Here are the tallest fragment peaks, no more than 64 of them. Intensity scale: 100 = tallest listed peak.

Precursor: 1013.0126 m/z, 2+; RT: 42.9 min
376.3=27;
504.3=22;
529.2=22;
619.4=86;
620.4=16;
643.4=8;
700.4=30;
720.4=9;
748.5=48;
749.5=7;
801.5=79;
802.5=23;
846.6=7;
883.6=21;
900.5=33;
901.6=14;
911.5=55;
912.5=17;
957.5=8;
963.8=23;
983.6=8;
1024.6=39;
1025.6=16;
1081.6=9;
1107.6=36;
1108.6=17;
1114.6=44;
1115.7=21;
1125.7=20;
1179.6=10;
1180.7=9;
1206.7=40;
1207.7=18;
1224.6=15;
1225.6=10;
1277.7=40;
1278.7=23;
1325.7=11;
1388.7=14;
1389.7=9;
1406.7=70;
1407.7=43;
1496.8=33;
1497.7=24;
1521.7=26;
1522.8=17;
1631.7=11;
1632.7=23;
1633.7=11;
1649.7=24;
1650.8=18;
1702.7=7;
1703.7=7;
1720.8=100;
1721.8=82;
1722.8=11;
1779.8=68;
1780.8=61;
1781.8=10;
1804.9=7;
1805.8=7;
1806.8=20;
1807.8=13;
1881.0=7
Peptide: [iTRAQ8plex]-AQDEYLTVTGNPADAR (99%)
Modified residues: an iTRAQ 8-plex tag on the N-terminus | Molecular formula: C79[13C]7H137N24[15N]O31 | Calculated monoisotopic mass: 2024.0118 Da | Precursor mass error: -0.5 ppm | Intensity explained: 77% | Bonds covered: 12 of 15 | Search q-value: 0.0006 | Observed mass: 2024.011 Da
Ion assignments: 529.2 -> y5; 643.4 -> y6; 700.4 -> y7; 801.5 -> y8; 900.5 -> y9; 1114.6 -> y11; 1277.7 -> y12; 1406.7 -> y13; 1521.7 -> y14; 1649.7 -> y15; 376.3 -> b1; 504.3 -> b2; 619.4 -> b3; 748.5 -> b4; 911.5 -> b5; 1024.6 -> b6; 1125.7 -> b7; 1224.6 -> b8; 1325.7 -> b9; 1496.8 -> b11; 1779.8 -> b14; 983.6 -> y10-H2O; 1388.7 -> y13-H2O; 1631.7 -> y15-H2O; 1632.7 -> y15-NH3; 1107.6 -> b7-H2O; 1206.7 -> b8-H2O; 720.4 -> a4; 883.6 -> a5 or y9-NH3; 620.4 -> b3 13C; 749.5 -> b4 13C; 802.5 -> y8 13C; 901.6 -> y9 13C; 912.5 -> b5 13C; 1025.6 -> b6 13C; 1115.7 -> y11 13C; 1225.6 -> b8 13C; 1278.7 -> y12 13C; 1407.7 -> y13 13C; 1497.7 -> b11 13C; 1522.8 -> y14 13C; 1633.7 -> y15-NH3 13C; 1650.8 -> y15 13C; 1780.8 -> b14 13C

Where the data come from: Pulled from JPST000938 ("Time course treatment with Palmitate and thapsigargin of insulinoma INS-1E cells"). Sample: Rattus rattus. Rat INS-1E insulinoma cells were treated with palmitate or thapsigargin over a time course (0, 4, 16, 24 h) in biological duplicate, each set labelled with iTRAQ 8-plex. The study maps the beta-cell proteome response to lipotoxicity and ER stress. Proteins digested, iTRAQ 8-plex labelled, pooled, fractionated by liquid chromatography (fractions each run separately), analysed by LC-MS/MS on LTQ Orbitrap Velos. The sample: material: INS-1E insulinoma cells; strain: INS-1E. The protease here was trypsin. Fragment spectra were generated by CID and measured on LTQ Orbitrap Velos. Fragment m/z values are accurate only to about 0.5.